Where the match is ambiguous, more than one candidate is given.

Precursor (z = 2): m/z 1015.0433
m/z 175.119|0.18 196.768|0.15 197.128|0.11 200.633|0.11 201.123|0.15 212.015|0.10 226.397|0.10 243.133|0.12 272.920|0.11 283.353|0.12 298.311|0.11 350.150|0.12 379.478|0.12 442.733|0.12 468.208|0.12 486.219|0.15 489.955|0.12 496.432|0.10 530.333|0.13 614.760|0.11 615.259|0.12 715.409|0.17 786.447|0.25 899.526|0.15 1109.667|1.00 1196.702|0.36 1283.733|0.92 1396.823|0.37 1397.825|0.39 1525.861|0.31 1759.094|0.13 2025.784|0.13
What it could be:
- ESSSLEISSPLLAGQILER | almost certain, 99%
Modifications: none
Calculated mass: 2028.0739 Da
Error: -0.9 ppm
Matched intensity: 71%
Cleavages seen: 10 of 18
Neutral mass: 2028.072 Da
Peak identities:
1109.667 y10
1283.733 y12
1397.825 y13 isotope
1396.823 y13
1196.702 y11
1525.861 y14
786.447 y7
175.119 y1
715.409 y6
899.526 y8
486.219 b5-H2O
201.123 internal SL
530.333 y4
243.133 internal LE
615.259 b6-H2O

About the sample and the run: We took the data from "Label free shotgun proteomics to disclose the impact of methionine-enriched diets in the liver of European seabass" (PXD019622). Source species: Dicentrarchus labrax. Sample details: material: liver; time: 85 days of feeding. Proteolysis: trypsin. Acquisition was done on Q Exactive.